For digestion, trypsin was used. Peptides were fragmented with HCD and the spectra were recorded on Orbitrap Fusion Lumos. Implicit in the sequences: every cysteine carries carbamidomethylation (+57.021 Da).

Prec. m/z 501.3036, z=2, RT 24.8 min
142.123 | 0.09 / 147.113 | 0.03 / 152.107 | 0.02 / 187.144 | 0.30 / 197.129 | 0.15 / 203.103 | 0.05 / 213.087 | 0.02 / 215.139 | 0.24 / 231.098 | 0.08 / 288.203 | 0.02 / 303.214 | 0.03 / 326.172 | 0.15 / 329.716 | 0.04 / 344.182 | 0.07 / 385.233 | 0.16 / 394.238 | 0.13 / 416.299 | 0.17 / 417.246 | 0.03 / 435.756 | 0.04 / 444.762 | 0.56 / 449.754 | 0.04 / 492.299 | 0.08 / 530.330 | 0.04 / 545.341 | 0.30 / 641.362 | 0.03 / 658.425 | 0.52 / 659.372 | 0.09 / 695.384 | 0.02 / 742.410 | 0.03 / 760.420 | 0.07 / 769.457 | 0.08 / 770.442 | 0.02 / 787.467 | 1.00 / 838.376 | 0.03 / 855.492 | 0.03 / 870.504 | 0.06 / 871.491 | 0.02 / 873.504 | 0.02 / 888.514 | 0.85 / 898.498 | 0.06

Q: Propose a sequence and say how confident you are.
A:
1. ITEIELRK: 99%

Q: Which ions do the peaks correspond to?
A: 147.113 (y1); 187.144 (a2); 197.129 (b2-H2O); 203.103 (int. TE-CO); 213.087 (int. TE-H2O); 215.139 (b2); 231.098 (int. TE); 303.214 (y2); 326.172 (b3-H2O); 329.716 (y5++); 344.182 (b3); 385.233 (y6-H2O++); 394.238 (y6++); 416.299 (y3); 435.756 (y7-H2O++); 444.762 (y7++); 492.299 (prec-H2O++); 545.341 (y4); 658.425 (y5); 769.457 (y6-H2O); 770.442 (y6-NH3); 787.467 (y6); 855.492 (b7); 870.504 (y7-H2O); 871.491 (y7-NH3); 888.514 (y7)

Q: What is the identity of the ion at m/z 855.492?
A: The peak at m/z 855.492 is assigned to b7, which represents the first 7 residues (ITEIELR), charge 1+.

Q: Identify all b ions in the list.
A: b2, b3 and b7.

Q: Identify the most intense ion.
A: That peak, m/z 787.467, is y6: the last 6 residues (EIELRK), charge 1+.